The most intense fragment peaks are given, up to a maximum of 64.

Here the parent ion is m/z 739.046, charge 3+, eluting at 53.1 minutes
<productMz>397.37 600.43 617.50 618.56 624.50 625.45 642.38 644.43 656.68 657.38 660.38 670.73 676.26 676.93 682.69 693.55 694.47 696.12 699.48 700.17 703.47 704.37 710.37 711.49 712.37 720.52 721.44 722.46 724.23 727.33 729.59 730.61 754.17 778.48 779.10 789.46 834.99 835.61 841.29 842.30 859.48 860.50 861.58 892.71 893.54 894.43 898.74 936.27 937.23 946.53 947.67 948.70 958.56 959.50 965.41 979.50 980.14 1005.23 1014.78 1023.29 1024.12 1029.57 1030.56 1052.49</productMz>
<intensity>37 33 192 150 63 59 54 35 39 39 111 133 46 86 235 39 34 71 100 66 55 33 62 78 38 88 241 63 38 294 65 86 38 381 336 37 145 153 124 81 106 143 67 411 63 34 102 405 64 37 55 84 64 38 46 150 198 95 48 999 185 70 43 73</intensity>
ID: GISSSDISAPQLIESFHLADK
Confidence: highly likely
Close rivals: none in contention
Modifications: none
Chemical formula: C97H155N25O34
Monoisotopic mass: 2214.1168 Da
Intensity explained: 40%
Cleavages seen: 9 of 20
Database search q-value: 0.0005
Protein match: protein-serine/threonine phosphatase (CHLRE_04g218150v5, A0A2K3DU16)
Order not fixed by the main ion series: G1-I2, S8-A9, P10-I13, E14-S15, F16-K21
Explained peaks:
730.61 y6
946.53 y8
699.48 y12++
778.48 y14++
834.99 y15++
892.71 y16++
936.27 y17++
979.50 y18++
1023.29 y19++
682.69 y19+++
660.38 b7

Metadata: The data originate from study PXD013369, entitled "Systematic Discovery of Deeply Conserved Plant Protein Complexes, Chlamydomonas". The specimen is from Chlamydomonas reinhardtii. Recorded for this sample: run type: fraction series; material: whole cells; fraction: 50. For digestion, trypsin was used. Note that fragmentation was by CID. The fragment scans are low resolution (about ±0.5 m/z).